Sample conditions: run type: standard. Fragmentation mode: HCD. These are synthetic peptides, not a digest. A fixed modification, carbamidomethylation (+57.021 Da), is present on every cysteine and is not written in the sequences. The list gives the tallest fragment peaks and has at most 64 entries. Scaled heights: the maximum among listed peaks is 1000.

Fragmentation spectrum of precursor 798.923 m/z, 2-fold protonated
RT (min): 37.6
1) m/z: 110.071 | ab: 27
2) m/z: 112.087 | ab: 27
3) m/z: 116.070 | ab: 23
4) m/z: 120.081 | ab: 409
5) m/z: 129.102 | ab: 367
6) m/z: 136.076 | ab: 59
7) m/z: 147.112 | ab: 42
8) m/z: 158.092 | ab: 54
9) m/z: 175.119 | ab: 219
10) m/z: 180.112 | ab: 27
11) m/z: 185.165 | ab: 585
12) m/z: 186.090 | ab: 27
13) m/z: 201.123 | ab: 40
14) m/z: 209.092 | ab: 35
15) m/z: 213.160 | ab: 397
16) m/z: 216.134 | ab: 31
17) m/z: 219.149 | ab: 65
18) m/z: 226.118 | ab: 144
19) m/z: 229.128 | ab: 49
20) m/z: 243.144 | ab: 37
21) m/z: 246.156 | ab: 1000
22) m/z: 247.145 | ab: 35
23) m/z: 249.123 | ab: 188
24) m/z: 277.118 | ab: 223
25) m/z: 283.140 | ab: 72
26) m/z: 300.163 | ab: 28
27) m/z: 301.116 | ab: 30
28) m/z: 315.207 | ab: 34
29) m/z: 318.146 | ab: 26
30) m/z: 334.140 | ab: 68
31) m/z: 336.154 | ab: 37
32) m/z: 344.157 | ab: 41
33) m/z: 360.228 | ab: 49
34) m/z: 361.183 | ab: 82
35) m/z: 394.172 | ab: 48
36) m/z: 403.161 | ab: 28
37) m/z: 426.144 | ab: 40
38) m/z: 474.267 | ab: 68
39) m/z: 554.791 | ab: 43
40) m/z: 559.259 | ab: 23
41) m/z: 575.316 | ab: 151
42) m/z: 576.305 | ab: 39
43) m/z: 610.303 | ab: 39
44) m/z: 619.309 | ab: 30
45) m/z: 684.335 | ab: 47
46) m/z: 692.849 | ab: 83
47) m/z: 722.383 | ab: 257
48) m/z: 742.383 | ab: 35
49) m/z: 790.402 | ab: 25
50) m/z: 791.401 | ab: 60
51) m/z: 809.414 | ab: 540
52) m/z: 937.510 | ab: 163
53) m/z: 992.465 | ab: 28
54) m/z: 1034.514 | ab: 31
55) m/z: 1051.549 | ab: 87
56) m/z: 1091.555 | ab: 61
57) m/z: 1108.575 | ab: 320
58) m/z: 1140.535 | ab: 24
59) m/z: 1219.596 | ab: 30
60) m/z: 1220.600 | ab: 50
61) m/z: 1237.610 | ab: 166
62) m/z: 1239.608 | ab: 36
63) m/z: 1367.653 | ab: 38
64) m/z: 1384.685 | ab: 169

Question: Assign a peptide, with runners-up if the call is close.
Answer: LVFEGNKSFTLDAR - 99%

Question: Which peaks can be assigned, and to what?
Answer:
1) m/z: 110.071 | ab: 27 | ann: ?
2) m/z: 112.087 | ab: 27 | ann: Imm-R-NH3
3) m/z: 116.070 | ab: 23 | ann: ?
4) m/z: 120.081 | ab: 409 | ann: Imm-F
5) m/z: 129.102 | ab: 367 | ann: ?
6) m/z: 136.076 | ab: 59 | ann: ?
7) m/z: 147.112 | ab: 42 | ann: ?
8) m/z: 158.092 | ab: 54 | ann: y1-NH3+
9) m/z: 175.119 | ab: 219 | ann: y1+
10) m/z: 180.112 | ab: 27 | ann: ?
11) m/z: 185.165 | ab: 585 | ann: a2+
12) m/z: 186.090 | ab: 27 | ann: ?
13) m/z: 201.123 | ab: 40 | ann: ?
14) m/z: 209.092 | ab: 35 | ann: ?
15) m/z: 213.160 | ab: 397 | ann: b2+
16) m/z: 216.134 | ab: 31 | ann: KS internal
17) m/z: 219.149 | ab: 65 | ann: VF-CO internal
18) m/z: 226.118 | ab: 144 | ann: ?
19) m/z: 229.128 | ab: 49 | ann: y2-NH3+
20) m/z: 243.144 | ab: 37 | ann: NK internal
21) m/z: 246.156 | ab: 1000 | ann: y2+
22) m/z: 247.145 | ab: 35 | ann: VF internal
23) m/z: 249.123 | ab: 188 | ann: FT internal
24) m/z: 277.118 | ab: 223 | ann: FE internal
25) m/z: 283.140 | ab: 72 | ann: ?
26) m/z: 300.163 | ab: 28 | ann: ?
27) m/z: 301.116 | ab: 30 | ann: EGN internal
28) m/z: 315.207 | ab: 34 | ann: ?
29) m/z: 318.146 | ab: 26 | ann: SFT-H2O internal
30) m/z: 334.140 | ab: 68 | ann: FEG internal
31) m/z: 336.154 | ab: 37 | ann: SFT internal
32) m/z: 344.157 | ab: 41 | ann: y3-NH3+
33) m/z: 360.228 | ab: 49 | ann: b3+
34) m/z: 361.183 | ab: 82 | ann: y3+
35) m/z: 394.172 | ab: 48 | ann: ?
36) m/z: 403.161 | ab: 28 | ann: ?
37) m/z: 426.144 | ab: 40 | ann: ?
38) m/z: 474.267 | ab: 68 | ann: y4+
39) m/z: 554.791 | ab: 43 | ann: y10++
40) m/z: 559.259 | ab: 23 | ann: ?
41) m/z: 575.316 | ab: 151 | ann: y5+
42) m/z: 576.305 | ab: 39 | ann: ?
43) m/z: 610.303 | ab: 39 | ann: y11-H2O++
44) m/z: 619.309 | ab: 30 | ann: y11++
45) m/z: 684.335 | ab: 47 | ann: y12-NH3++
46) m/z: 692.849 | ab: 83 | ann: y12++
47) m/z: 722.383 | ab: 257 | ann: y6+
48) m/z: 742.383 | ab: 35 | ann: y13++
49) m/z: 790.402 | ab: 25 | ann: parent-NH3++
50) m/z: 791.401 | ab: 60 | ann: y7-H2O+
51) m/z: 809.414 | ab: 540 | ann: y7+
52) m/z: 937.510 | ab: 163 | ann: y8+
53) m/z: 992.465 | ab: 28 | ann: ?
54) m/z: 1034.514 | ab: 31 | ann: ?
55) m/z: 1051.549 | ab: 87 | ann: y9+
56) m/z: 1091.555 | ab: 61 | ann: y10-NH3+
57) m/z: 1108.575 | ab: 320 | ann: y10+
58) m/z: 1140.535 | ab: 24 | ann: ?
59) m/z: 1219.596 | ab: 30 | ann: y11-H2O+
60) m/z: 1220.600 | ab: 50 | ann: y11-NH3+
61) m/z: 1237.610 | ab: 166 | ann: y11+
62) m/z: 1239.608 | ab: 36 | ann: ?
63) m/z: 1367.653 | ab: 38 | ann: y12-NH3+
64) m/z: 1384.685 | ab: 169 | ann: y12+

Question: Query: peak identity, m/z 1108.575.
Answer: Ion y10+ is the peak at m/z 1108.575: the last 10 residues (GNKSFTLDAR), charge 1+.

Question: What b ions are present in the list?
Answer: b2 and b3.

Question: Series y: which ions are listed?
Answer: y1, y2, y3, y4, y5, y6, y7, y8, y9, y10, y11, y12 and y13.